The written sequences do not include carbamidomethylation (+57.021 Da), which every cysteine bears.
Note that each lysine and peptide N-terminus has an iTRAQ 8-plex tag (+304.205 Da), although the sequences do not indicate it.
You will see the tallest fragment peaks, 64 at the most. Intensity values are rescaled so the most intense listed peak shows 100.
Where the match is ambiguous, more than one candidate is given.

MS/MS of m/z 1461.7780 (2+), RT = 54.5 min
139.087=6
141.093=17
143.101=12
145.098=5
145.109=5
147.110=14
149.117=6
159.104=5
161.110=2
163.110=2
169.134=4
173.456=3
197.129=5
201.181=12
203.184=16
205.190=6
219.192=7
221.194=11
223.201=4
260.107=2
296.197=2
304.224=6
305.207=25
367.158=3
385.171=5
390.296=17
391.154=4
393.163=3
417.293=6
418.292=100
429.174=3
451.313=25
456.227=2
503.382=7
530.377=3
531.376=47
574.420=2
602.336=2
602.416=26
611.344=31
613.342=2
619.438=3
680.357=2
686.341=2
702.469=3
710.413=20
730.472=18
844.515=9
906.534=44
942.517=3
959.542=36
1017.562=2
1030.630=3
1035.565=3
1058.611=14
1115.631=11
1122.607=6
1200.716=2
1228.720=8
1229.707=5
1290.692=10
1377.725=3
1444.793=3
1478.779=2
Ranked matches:
#1 IIAQNDVGLSETSPASEPVVCK, probability 0.99
PTMs: only the fixed ones; Chemical formula: C112[13C]14H212N32[15N]2O42S; Monoisotopic mass: 2921.5629 Da; Mass error: -7.4 ppm; Matched intensity: 69%
Assigned peaks: y1 at 451.313, y2 at 611.344, y3 at 710.413, y5 at 906.534, y6 at 1035.565, y7 at 1122.607, y9 at 1290.692, y10 at 1377.725, y11 at 1478.779, b1 at 418.292, b2 at 531.376, b3 at 602.416, b4 at 730.472, b5 at 844.515, b6 at 959.542, b7 at 1058.611, b8 at 1115.631, b9 at 1228.720, b11 at 1444.793, y6-H2O at 1017.562, b6-NH3 at 942.517, a1 at 390.296, a2 at 503.382, a3 at 574.420, a9 at 1200.716, internal-PV-CO at 169.134, internal-PV at 197.129, internal-VC at 260.107, internal-PVV at 296.197, internal-PASE at 385.171, internal-PVVC at 456.227

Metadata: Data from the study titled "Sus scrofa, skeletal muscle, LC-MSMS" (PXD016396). Sample from Sus scrofa domesticus. Recorded for this sample: run type: fraction series; strain: Duroc x Landrace x Large White crossbred; material: longissimus dorsi skeletal muscle; multiplexed diets: control (1.31% lysine), lysine deficiency (0.83% lysine), lysine rescue, pooled reference; fraction: 12. Enzymatic digestion was performed using trypsin. Which instrument and fragmentation? Orbitrap Fusion and HCD.